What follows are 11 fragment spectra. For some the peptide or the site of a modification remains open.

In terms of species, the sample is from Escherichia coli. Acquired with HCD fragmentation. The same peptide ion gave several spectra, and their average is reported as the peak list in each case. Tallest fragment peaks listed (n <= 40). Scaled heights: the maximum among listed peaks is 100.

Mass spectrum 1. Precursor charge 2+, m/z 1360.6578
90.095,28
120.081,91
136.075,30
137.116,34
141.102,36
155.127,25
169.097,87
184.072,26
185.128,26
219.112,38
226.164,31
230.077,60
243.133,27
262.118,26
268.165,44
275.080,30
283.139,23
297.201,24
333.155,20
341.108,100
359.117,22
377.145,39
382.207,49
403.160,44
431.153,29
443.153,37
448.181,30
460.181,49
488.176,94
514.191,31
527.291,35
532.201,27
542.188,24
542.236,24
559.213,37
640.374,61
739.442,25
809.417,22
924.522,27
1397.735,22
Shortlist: {"ENN(+0.98)FALPAVNC(+57.02)VGTDSINAVLETAAK(+0.98)": "30%", "EN(+0.98)NFALPAVNC(+57.02)VGTDSINAVLETAAK(+0.98)": "30%"}
These differ only in where the modification sits.
Peak identities under the best match:
- imm. F, 120.081
- internal-PAV, 268.165
- b3-H2O, 341.108
- b3, 359.117
- internal-NN(+0.98)F, 377.145
- internal-PAVN, 382.207
- internal-NN(+0.98)FA, 448.181
- b4-H2O, 488.176
- internal-PAVNC(+57.02), 542.236
- b5-H2O, 559.213

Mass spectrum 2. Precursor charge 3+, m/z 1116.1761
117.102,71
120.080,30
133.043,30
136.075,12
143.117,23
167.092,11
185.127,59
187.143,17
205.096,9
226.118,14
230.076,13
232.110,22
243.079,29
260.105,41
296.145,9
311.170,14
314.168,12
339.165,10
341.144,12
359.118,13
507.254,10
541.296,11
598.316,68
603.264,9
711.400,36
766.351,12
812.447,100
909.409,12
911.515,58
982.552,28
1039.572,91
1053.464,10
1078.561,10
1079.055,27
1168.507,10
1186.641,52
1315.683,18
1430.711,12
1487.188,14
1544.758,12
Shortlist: {"VCPQDRLC(+57.02)EGSC(+125.05)TLNDEFGAVTIGNIER(+125.05)": "60%"}
Peak identities:
- imm. F, 120.080
- imm. C(cam), 133.043
- y12, 1430.711

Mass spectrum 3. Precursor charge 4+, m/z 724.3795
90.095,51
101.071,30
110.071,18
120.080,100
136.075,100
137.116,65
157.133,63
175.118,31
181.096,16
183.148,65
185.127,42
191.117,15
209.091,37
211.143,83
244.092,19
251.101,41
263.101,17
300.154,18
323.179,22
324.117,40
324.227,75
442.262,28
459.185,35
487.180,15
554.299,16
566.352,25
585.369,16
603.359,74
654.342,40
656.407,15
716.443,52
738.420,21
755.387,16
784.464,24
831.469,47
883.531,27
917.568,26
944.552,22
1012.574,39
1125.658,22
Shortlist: {"AFDGYWGTKPKIDTLVFSITPDASVR(+10.01)": "60%"}
Peak identities:
- imm. F, 120.080
- imm. Y, 136.075
- y1, 185.127
- a2, 191.117
- y4, 442.262
- y6, 654.342
- y7, 755.387

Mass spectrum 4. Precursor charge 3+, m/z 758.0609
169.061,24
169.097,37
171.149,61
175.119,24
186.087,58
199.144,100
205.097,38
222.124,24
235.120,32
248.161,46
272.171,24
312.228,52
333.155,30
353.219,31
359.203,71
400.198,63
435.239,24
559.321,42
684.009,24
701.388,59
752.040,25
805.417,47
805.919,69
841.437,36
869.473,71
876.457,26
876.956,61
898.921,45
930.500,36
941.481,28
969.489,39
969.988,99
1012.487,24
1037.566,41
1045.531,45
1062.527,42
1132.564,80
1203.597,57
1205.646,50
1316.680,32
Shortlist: {"FSPGQRVVLAS(+86.00)NGSQVTVSPR": "90%"}
Elemental formula: C97H158N30O33
Species: Escherichia coli
Peak identities:
- y1, 175.119
- y2, 272.171
- internal-VVL, 312.228
- y3, 359.203
- y5, 559.321
- y16-H2O²⁺, 869.473
- y9, 930.500

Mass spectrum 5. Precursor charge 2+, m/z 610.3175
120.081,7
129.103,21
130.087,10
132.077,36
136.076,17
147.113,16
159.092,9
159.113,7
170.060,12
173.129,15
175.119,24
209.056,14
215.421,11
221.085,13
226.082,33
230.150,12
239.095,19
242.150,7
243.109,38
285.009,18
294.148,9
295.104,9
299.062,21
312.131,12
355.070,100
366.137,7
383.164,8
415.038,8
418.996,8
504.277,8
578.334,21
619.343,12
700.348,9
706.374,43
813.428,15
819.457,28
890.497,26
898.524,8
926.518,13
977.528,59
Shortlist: {"NQSALST(+14.02)SIER": "99%"}
Elemental formula: C49H86N16O20
Peak identities:
- y1, 175.119
- b2-NH3, 226.082
- b2, 243.109
- b3-H2O, 312.131
- b4-H2O, 383.164
- y4, 504.277
- y5, 619.343
- y6, 706.374
- y7, 819.457
- y8, 890.497
- y9, 977.528

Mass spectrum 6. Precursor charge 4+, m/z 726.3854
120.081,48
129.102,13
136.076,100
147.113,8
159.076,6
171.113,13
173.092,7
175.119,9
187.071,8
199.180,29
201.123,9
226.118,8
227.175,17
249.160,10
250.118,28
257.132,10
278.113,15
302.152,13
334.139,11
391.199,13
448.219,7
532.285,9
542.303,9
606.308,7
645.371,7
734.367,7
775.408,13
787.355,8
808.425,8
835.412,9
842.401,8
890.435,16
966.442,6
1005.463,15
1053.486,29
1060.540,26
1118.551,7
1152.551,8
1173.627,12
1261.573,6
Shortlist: {"LLAEAGYTADKPLTINLLYNTS(+27.99)DLHK": "40%", "LLAEAGYTADKPLTINLLYNT(+27.99)SDLHK": "15%"}
These differ only in where the modification sits.
Peak identities under the best match:
- y1-H2O, 129.102
- imm. Y, 136.076
- y1, 147.113
- a2, 199.180
- b2, 227.175
- internal-LYN, 391.199
- y7, 842.401
- b9, 890.435
- b10, 1005.463
- y9, 1118.551

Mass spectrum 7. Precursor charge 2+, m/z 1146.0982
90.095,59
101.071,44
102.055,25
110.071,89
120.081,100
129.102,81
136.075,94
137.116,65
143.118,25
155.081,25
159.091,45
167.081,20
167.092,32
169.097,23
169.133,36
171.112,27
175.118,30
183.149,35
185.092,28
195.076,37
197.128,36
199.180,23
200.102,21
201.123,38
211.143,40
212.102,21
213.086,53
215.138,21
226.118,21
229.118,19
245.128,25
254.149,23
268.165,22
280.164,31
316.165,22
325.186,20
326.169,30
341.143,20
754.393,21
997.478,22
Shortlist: {"IQALAGWIAEQIGADVNHAT(+57.02)R": "60%"}
Peak identities:
- imm. Q, 101.071
- imm. E, 102.055
- imm. H, 110.071
- imm. W, 159.091
- y1, 175.118
- y2-NH3, 316.165
- y6, 754.393
- y9, 997.478

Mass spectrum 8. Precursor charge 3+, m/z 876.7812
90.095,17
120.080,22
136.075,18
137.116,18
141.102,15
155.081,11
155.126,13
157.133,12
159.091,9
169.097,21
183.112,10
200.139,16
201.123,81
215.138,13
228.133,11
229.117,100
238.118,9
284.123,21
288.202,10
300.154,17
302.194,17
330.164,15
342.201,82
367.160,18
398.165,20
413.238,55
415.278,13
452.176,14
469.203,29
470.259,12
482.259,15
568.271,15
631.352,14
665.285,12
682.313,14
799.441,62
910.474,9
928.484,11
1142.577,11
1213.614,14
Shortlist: {"DLLAITPGENAVN(+0.98)IADVEPASELFK(+0.98)": "35%", "DLLAITPGEN(+0.98)AVNIADVEPASELFK(+0.98)": "25%"}
These differ only in where the modification sits.
Peak identities under the best match:
- imm. F, 120.080
- internal-PA-CO, 141.102
- internal-PG, 155.081
- internal-PA, 169.097
- a2, 201.123
- internal-IT, 215.138
- b2, 229.117
- internal-PGE, 284.123
- internal-N(+0.98)IA, 300.154
- internal-SEL, 330.164
- b3, 342.201
- internal-PGEN, 398.165
- b4, 413.238
- internal-PGENA, 469.203
- internal-PGENAV, 568.271

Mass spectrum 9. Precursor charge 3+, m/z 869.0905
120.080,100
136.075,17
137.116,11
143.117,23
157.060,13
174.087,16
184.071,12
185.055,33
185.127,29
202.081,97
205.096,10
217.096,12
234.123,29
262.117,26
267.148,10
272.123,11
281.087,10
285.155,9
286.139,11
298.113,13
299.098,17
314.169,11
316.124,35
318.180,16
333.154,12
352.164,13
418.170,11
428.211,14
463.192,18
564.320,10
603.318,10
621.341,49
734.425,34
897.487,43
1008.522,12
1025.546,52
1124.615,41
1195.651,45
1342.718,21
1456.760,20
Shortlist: {"NSNFF(+0.98)GLVDGLN(+0.98)FAVQYLGK(+0.98)NER": "40%", "NSNFF(+0.98)GLVDGLNFAVQYLGK(+0.98)NER(+0.98)": "15%"}
These differ only in where the modification sits.
Peak identities under the best match:
- imm. F, 120.080
- imm. Y, 136.075
- a2, 174.087
- b2-H2O, 184.071
- b2-NH3, 185.055
- b2, 202.081
- internal-VDG, 272.123
- internal-DGL, 286.139
- b3-H2O, 298.113
- b3-NH3, 299.098
- b3, 316.124
- internal-FAV, 318.180
- b4, 463.192
- y8, 1008.522

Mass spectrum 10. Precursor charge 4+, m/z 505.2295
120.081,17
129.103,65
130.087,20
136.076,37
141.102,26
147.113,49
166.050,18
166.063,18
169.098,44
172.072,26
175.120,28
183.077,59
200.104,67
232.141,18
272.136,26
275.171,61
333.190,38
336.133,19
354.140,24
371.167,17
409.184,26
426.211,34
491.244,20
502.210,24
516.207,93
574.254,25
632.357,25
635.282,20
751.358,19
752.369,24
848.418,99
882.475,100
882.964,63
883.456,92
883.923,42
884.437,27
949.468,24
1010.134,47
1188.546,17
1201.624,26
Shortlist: {"AQGNM(+15.99)PAYGYTPPYTDGAK": "80%", "AQGNMP(+15.99)AYGYTPPYTDGAK": "5%"}
These differ only in where the modification sits.
Species: Escherichia coli
Peak identities under the best match:
- y1-H2O, 129.103
- y1-NH3, 130.087
- imm. Y, 136.076
- y1, 147.113
- b2-NH3, 183.077
- b2, 200.104
- y3, 275.171
- b4-NH3, 354.140
- b4, 371.167
- y5, 491.244
- internal-PPYTD, 574.254
- y7, 751.358
- y8, 848.418
- y9, 949.468

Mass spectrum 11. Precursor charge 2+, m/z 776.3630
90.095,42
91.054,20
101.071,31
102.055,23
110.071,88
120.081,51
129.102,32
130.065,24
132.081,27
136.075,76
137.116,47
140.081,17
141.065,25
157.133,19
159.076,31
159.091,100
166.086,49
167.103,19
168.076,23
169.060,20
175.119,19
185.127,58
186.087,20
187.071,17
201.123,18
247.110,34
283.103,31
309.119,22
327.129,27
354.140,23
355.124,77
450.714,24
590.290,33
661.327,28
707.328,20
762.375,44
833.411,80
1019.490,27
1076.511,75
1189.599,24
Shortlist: {"Q(+0.98)GNALGWATAGGSGFR(+0.98)": "50%", "QGN(+0.98)ALGWATAGGSGFR(+0.98)": "10%"}
These differ only in where the modification sits.
Peak identities under the best match:
- a1, 102.055
- imm. F, 120.081
- a2, 159.076
- imm. W, 159.091
- b2-H2O, 169.060
- internal-AGG, 186.087
- b2, 187.071
- b3-H2O, 283.103
- b4-H2O, 354.140
- b4-NH3, 355.124